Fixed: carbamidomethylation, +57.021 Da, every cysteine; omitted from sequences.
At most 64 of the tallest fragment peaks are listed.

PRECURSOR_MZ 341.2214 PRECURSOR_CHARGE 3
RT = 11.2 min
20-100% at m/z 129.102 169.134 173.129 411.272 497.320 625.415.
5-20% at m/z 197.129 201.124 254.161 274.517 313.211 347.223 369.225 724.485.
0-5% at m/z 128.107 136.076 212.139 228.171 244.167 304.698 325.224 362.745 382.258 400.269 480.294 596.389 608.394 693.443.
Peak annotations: 173.129 a2; 497.320 y4; 411.272 y7(2+); 625.415 y5; 169.134 PV-CO internal; 129.102 y1-H2O; 724.485 y6; 274.517 y7(3+); 197.129 PV internal; 201.124 b2; 313.211 y5(2+); 254.161 PR internal; 480.294 y4-NH3; 362.745 y6(2+); 228.171 VK internal; 325.224 PVK internal; 304.698 y5-NH3(2+); 244.167 y2; 382.258 y3-H2O; 400.269 y3; 608.394 y5-NH3
Candidate: SLPVKPRPK (confidence 99%)
Error: -2.0 ppm
Intensity explained: 94%
Order not shown by the fragments: S1-L2, P8-K9

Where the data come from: Source species: Homo sapiens. Which fragmentation method? HCD.